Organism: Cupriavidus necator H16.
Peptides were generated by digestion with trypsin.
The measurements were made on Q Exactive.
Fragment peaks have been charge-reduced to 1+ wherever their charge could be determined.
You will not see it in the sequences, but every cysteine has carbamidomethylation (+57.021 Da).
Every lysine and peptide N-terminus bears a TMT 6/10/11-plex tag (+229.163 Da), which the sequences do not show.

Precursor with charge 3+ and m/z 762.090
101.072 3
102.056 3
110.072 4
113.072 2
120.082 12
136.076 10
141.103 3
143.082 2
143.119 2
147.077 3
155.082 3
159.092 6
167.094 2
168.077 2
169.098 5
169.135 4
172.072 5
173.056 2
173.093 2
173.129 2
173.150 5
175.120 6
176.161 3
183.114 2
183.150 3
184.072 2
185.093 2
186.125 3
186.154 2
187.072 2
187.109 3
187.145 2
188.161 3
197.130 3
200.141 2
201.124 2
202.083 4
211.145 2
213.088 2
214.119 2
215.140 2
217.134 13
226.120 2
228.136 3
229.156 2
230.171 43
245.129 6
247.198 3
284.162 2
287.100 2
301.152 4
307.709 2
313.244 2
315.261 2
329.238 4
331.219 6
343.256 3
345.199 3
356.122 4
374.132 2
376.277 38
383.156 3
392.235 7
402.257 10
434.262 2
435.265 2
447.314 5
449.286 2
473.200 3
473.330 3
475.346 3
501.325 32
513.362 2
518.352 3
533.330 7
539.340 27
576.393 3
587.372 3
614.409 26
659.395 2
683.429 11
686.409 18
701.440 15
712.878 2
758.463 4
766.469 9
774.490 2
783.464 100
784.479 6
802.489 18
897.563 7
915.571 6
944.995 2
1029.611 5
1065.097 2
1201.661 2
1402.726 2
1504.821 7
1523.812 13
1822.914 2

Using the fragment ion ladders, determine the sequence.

The precursor at m/z 762.090 with charge 3+ has a neutral mass of 2283.248 Da.

The y ions, taken from the C-terminus, build up from water plus a proton (19.018):
y1 376.277: +357.259 = K(+229.16)
y2 539.340: +163.063 = Y
y3 686.409: +147.069 = F
y4 783.464: +97.055 = P
Gap between the last y ion and the whole peptide (MH+): 1500.79 = a gap, left open

The b series is read from the N-terminus and starts from a proton (1.007):
b1 331.219: +330.212 = T with the terminal +229.16
b2 402.257: +71.038 = A
b3 501.325: +99.068 = V
b4 614.409: +113.084 = L/I
b5 701.440: +87.031 = S
b6 802.489: +101.049 = T
b7 915.571: +113.082 = L/I
b8 1029.611: +114.040 = N
b10 1201.661: +172.050 = a gap (could be D + G, in either order)
b12 1402.726: +201.065 = a gap (could be N + S, in either order)

The complement of y 783.464 lies 99.07 from b 1402.726: V

Putting the steps together: TAVLSTLN(172.050 Da)(201.065 Da)VPFYK. This is not a full sequence. L stands for leucine or isoleucine, which have the same mass.

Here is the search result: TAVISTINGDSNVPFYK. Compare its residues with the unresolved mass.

The gap of 172.050 is GD, calculated 172.048.
The gap of 201.065 is SN, calculated 201.075.
Calculated mass 2283.252 Da; observed 2283.248 Da.

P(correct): 99%
Peak identities:
immonium F: 120.082
immonium Y: 136.076
internal VP-CO: 169.135
internal NG: 172.072
internal GD: 173.056
internal IS-CO: 173.129
internal IS-H2O: 183.114
internal SN-H2O: 184.072
internal NV-CO: 186.125
internal TI-CO: 187.145
internal VP: 197.130
internal IN-CO: 200.141
internal IS: 201.124
internal SN: 202.083
internal NV: 214.119
internal TI: 215.140
internal PF-CO: 217.134
internal IN: 228.136
intact tag: 230.171
internal PF: 245.129
internal NGD: 287.100
internal SNV: 301.152
b1: 331.219
internal NGDS: 374.132
y1: 376.277
y4²⁺: 392.235
b2: 402.257
a3: 473.330
b3: 501.325
y2: 539.340
b4: 614.409
b5-H2O: 683.429
y3: 686.409
b5: 701.440
a6: 774.490
y4: 783.464
b6-H2O: 784.479
b6: 802.489
b7-H2O: 897.563
b7: 915.571
b8: 1029.611
b10: 1201.661
b12: 1402.726